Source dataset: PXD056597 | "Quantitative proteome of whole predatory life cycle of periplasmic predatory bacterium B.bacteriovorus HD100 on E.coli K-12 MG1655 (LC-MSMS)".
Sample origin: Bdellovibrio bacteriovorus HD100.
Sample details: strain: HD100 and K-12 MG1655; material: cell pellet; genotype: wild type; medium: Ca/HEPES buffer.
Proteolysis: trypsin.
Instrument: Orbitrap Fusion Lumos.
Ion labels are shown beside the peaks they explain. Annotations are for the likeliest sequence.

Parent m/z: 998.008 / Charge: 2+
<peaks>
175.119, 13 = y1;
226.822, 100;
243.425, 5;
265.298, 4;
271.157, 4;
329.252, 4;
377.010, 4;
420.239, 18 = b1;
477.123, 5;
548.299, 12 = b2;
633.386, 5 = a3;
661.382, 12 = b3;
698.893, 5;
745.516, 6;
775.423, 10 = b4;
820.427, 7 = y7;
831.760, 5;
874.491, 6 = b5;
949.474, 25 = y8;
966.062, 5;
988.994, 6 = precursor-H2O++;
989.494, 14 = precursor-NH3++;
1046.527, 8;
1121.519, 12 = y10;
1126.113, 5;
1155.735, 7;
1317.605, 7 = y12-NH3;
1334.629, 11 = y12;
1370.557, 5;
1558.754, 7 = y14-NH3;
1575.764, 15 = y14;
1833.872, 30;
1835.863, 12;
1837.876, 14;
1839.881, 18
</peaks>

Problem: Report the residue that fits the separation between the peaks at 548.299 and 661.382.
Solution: Gap of 113.083 observed, consistent with residue mass 113.084 for leucine or isoleucine (L/I).

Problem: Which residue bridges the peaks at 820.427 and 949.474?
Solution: Measured gap 129.047 versus residue mass 129.043: a match to glutamate (E).

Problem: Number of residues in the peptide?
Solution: Its length is 15 residues.

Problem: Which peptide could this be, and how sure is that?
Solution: [+304.2071]-DQINVGDEFAQAIDR
Reliability: 99%

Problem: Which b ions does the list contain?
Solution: b1, b2, b3, b4 and b5.

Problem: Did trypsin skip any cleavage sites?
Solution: No, none.

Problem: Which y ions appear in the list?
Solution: y1, y7, y8, y10, y12 and y14.